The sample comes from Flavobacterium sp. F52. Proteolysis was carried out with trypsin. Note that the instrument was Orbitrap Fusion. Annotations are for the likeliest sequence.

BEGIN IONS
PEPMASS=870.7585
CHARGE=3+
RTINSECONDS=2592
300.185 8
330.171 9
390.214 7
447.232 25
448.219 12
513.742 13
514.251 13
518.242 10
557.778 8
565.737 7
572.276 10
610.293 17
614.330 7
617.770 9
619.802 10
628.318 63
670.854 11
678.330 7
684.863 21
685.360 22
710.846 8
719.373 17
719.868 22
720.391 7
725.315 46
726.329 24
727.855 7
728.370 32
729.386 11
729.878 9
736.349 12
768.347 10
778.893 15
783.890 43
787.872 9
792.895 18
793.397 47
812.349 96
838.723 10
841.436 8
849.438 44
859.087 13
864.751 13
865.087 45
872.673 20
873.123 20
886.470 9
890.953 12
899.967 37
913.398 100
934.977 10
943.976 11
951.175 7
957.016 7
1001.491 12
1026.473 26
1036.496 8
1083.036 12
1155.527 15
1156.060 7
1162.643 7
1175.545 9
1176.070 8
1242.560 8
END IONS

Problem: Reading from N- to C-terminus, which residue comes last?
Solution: That is arginine (R).

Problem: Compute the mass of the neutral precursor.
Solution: 2609.254 Da, the result of (m/z minus 1.00728) times 3.

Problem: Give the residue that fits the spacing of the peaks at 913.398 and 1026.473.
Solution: A gap of 113.075 fits leucine or isoleucine (L/I), residue mass 113.084.

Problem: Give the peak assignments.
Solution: 390.21 is y3, 447.23 is y4, 610.29 is y5, 725.32 is y6, 812.35 is y7, 913.40 is y8, 1026.47 is y9, 513.74 is y9++, 1155.53 is y10, 1242.56 is y11, 678.33 is y12++, 1156.06 is y20++, 628.32 is b10++, 684.86 is b11++, 728.37 is b12++, 792.90 is b13++, 849.44 is b14++, 899.97 is b15++, 619.80 is b10-NH3++, 719.37 is b12-H2O++, 719.87 is b12-NH3++, 783.89 is b13-H2O++, 890.95 is b15-H2O++, 934.98 is b16-NH3++, 864.75 is precursor-H2O+++, 865.09 is precursor-NH3+++, 685.36 is b11++ M+1

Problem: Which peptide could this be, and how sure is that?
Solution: WILDRN[Deamidated]DVEILSEITSDYGQSR
Confidence in the match: 85%
Alternatives: none

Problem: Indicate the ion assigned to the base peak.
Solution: The ion at m/z 913.398 is y8, corresponding to the last 8 residues (TSDYGQSR), charge 1+.

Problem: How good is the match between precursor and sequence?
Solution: The error is -2.8 ppm, given a calculated m/z of 870.7609.

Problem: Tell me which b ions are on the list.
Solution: b10, b11, b12, b13, b14 and b15.

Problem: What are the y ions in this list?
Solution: y3, y4, y5, y6, y7, y8, y9, y10, y11, y12 and y20.